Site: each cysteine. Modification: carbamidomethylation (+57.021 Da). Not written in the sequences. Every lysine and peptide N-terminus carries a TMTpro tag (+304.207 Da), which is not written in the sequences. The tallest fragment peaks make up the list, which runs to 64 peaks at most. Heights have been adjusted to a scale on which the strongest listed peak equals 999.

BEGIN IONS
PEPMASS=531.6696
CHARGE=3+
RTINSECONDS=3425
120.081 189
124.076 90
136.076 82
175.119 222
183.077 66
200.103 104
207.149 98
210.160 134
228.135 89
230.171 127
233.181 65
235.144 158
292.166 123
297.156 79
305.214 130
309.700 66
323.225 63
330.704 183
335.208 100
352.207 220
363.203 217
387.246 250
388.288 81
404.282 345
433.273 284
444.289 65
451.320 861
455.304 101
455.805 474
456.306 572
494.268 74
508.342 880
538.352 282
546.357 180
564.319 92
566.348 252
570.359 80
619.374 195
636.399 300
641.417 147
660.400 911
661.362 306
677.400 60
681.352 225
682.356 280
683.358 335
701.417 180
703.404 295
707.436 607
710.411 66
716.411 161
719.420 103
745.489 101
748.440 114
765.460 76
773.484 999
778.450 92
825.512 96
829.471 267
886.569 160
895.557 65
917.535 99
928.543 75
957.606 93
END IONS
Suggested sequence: QLNLIAQGK
Certainty: 0.99
Lower-ranked matches: none
Mods: only the fixed ones; Monoisotopic mass: 1591.9907 Da; Mass error: -2.3 ppm; Explained intensity: 41%; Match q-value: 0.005; Protein match: DNA topoisomerase 3-beta-1 (Top3b, Q9Z321); Location: 567-575; Precursor neutral mass: 1591.987 Da
Interpreted peaks: intact tag (305.214) | b1 (433.273) | y1 (451.320) | y2 (508.342) | b2 (546.357) | y3-NH3 (619.374) | y3 (636.399) | b3 (660.400) | y4 (707.436) | a4 (745.489) | b4 (773.484) | b5 (886.569) | b6 (957.606)

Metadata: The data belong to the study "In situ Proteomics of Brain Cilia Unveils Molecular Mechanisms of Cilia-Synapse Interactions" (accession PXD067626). Sample species: Mus musculus. Experimental condition: extract: streptavidin-enriched biotinylated proteins; fraction: fraction 10. The protein sample was treated with trypsin for digestion. Fragmentation type: HCD.